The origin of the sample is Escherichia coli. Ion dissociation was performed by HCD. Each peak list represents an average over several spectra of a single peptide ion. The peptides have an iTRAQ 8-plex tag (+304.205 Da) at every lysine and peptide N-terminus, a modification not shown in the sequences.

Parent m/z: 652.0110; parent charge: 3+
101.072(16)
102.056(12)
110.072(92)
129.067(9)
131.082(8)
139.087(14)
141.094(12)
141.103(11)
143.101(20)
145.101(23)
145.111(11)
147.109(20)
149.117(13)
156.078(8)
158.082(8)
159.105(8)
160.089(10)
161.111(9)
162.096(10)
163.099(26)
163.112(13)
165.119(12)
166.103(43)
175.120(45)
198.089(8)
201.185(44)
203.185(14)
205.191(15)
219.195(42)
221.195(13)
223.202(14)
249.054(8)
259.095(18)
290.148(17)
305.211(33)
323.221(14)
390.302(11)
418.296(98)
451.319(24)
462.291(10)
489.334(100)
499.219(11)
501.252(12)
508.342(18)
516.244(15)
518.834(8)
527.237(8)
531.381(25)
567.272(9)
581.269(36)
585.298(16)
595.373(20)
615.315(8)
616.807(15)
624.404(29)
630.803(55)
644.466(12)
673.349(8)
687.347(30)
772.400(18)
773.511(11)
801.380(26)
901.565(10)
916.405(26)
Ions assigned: 101.072 = imm. Q | 102.056 = imm. E | 110.072 = imm. H | 175.120 = y1 | 290.148 = y2 | 305.211 = whole tag | 390.302 = a1 | 418.296 = b1 | 499.219 = y4-NH3 | 516.244 = y4 | 527.237 = y9++ | 531.381 = b2 | 615.315 = y5 | 644.466 = b3 | 773.511 = b4 | 801.380 = y7 | 901.565 = b5 | 916.405 = y8
Peptide: ILLEQHN(+0.98)GEVPEDR
P(correct): 99%
Modified residues: deamidation on N7 | Formula: C77[13C]7H136N23[15N]O29 | Calculated mass: 1953.0110 Da | Matched intensity: 35% | Source protein: Endonuclease III (nth, P0AB83) | Protein's organism: Escherichia coli | Stretches of unproven order: G8-E9, P11-E12